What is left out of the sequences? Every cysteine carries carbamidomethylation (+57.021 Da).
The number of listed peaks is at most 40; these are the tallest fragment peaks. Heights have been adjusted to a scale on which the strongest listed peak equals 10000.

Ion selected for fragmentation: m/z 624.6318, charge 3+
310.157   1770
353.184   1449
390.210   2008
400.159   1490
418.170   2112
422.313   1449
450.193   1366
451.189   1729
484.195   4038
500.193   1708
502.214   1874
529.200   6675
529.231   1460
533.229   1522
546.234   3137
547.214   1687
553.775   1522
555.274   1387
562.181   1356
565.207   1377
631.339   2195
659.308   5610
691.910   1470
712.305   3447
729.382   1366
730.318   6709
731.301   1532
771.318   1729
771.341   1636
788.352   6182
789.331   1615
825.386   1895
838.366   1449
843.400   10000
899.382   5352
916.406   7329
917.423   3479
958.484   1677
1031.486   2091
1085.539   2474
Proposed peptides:
#1 DKEVEELLQEIQCE[Dehydrated]K: good
Modified residues: dehydration on E14
Molecular formula: C79H130N20O30S
Theoretical neutral mass: 1870.8982 Da
Explained intensity: 54%
Bond coverage: 6 of 14
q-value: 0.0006
Observed mass: 1870.874 Da
Order not shown by the fragments: D1-E6, I11-Q12, C13-K15
Ions assigned:
mz,ion
400.159,y3-H2O
418.170,y3
450.193,y7-NH3²⁺
529.200,y4-NH3
659.308,y5
712.305,b6-H2O
730.318,b6
771.318,y6-NH3
788.352,y6
825.386,b7-H2O
843.400,b7
899.382,y7-NH3
916.406,y7

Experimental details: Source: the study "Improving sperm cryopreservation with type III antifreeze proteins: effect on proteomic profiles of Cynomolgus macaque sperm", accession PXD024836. Experimental condition: organism: Macaca fascicularis; material: sperm. The digesting enzyme was trypsin. Tandem mass spectra were obtained on timsTOF Pro.